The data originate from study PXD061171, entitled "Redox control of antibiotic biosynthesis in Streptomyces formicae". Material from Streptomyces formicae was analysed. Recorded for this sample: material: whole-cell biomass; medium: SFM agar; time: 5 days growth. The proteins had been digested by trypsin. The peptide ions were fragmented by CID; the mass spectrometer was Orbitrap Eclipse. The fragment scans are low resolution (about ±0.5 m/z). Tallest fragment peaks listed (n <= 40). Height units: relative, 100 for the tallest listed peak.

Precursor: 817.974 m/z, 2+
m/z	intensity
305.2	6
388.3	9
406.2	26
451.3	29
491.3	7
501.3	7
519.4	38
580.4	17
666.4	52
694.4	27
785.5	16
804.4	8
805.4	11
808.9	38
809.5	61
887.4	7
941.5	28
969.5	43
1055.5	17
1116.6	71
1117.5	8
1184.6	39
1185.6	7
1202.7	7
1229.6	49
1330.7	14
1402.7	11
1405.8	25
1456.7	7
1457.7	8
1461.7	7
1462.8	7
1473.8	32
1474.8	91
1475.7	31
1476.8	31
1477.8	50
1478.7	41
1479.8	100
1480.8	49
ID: (tmtpro)-TIFFQNEK(tmtpro) - 99%
Modifications: a TMTpro tag on the N-terminus and a TMTpro tag on K8; Molecular formula: C64[13C]14H121N13[15N]4O20; Theoretical neutral mass: 1633.9325 Da; Explained intensity: 48%; From protein: Putative secreted protein (KY5_0172, A0A291Q0G6); Protein positions: 478-485; Neutral mass: 1633.933 Da
Peak annotations:
305.2	6	n/a
388.3	9	n/a
406.2	26	b1
451.3	29	y1
491.3	7	a2
501.3	7	b2-H2O
519.4	38	b2
580.4	17	y2
666.4	52	b3
694.4	27	y3
785.5	16	a4
804.4	8	y4-H2O
805.4	11	y4-NH3
808.9	38	precursor-H2O++
809.5	61	n/a
887.4	7	n/a
941.5	28	b5
969.5	43	y5
1055.5	17	b6
1116.6	71	y6
1117.5	8	y6 isotope
1184.6	39	b7
1185.6	7	b7 isotope
1202.7	7	n/a
1229.6	49	y7
1330.7	14	n/a
1402.7	11	n/a
1405.8	25	n/a
1456.7	7	n/a
1457.7	8	n/a
1461.7	7	n/a
1462.8	7	n/a
1473.8	32	n/a
1474.8	91	n/a
1475.7	31	n/a
1476.8	31	n/a
1477.8	50	n/a
1478.7	41	n/a
1479.8	100	n/a
1480.8	49	n/a